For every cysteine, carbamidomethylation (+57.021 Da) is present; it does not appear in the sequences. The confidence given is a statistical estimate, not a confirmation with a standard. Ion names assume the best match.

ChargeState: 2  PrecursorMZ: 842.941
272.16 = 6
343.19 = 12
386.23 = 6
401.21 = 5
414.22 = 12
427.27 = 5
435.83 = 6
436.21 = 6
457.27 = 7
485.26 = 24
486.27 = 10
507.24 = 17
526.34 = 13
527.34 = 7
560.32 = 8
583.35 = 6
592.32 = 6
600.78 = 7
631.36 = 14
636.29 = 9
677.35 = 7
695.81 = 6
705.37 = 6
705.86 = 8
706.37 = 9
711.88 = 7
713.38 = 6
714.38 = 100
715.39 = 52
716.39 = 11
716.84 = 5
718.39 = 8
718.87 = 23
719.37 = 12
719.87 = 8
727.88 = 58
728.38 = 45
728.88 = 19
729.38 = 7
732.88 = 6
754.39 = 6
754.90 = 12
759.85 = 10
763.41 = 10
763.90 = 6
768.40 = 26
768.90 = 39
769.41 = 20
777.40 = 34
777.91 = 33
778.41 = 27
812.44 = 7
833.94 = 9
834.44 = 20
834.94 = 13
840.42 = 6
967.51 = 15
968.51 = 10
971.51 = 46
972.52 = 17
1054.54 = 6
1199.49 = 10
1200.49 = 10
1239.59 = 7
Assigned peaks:
- b8, 714.38
- b17^2, 727.88
- b8 13C, 715.39
- y11, 971.51
- b18^2, 777.40
- y5-18, 485.26
- y11 13C, 972.52
- b11, 967.51
- y7, 631.36
- b6, 526.34
- b11 13C, 968.51
- parent-18^2, 833.94
- y6, 560.32
- y8, 718.39
- b16^2, 677.35
- b15, 1239.59
- b12, 1054.54
- b7, 583.35
- a10, 840.42
- b5, 427.27
Best match: AAAGRVGMPGVSAGGNTVL (confidence 99%)
Modifications: none | Molecular formula: C70H121N23O23S | Calculated mass: 1683.8726 Da | Matched intensity: 45% | Bonds covered: 11 of 18

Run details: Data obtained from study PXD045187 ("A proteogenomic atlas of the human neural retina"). The biological material was derived from Homo sapiens. Experimental condition: material: neural retina; clinical group: healthy (no visual impairment). enzyme=chymotrypsin. Mass spectrometer used: timsTOF Pro 2. Fragments were measured at unit resolution, so match them within 0.5 m/z.